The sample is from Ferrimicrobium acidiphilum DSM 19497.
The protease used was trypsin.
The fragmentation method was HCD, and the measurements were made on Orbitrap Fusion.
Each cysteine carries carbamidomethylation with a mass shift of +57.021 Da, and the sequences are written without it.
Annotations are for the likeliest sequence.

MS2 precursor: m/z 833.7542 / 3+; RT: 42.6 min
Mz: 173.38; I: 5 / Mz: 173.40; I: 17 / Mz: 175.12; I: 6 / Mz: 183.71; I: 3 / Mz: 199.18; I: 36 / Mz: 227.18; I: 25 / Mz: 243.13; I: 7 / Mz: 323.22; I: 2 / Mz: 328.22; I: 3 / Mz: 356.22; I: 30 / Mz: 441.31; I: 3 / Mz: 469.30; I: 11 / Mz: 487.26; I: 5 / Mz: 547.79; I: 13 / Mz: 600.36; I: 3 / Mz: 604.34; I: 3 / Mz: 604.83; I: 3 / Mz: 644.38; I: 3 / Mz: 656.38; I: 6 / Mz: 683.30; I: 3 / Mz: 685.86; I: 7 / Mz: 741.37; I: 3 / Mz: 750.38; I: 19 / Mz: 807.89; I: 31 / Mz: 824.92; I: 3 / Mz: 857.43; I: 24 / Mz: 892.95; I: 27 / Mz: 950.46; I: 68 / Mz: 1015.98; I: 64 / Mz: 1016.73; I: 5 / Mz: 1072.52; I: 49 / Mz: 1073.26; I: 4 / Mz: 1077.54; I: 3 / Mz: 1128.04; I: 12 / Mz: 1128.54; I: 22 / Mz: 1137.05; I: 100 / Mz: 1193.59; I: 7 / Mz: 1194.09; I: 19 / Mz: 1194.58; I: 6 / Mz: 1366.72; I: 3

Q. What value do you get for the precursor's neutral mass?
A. In daltons, 2498.241, from (m/z − 1.00728) × 3.

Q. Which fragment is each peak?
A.
175.12,y1 +R
656.38,y5
547.79,y9^2
685.86,y11^2 +YI
750.38,y12^2 +E
807.89,y13^2 +D
857.43,y14^2 +V
892.95,y15^2 +A
950.46,y16^2 +D
1015.98,y17^2 +M
1072.52,y18^2 +L
1137.05,y19^2 +E
1193.59,y20^2 +I
227.18,b2 +II
356.22,b3 +E
469.30,b4 +L
1077.54,y9-17
741.37,y12-18^2
1128.04,y19-18^2
199.18,a2
328.22,a3
441.31,a4
243.13,internal IE
487.26,internal IELM
1128.54,y19-18^2 iso1
1194.09,y20^2 iso1

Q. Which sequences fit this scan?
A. IIELMDAVDEYIPEPDRPLDR, 99%

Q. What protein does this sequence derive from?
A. Elongation factor Tu (tuf, A0A0D8FWX0), residues 190 to 210.

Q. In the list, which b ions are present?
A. b2, b3 and b4.

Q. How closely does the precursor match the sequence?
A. The error is +1.8 ppm relative to the theoretical m/z of 833.7527.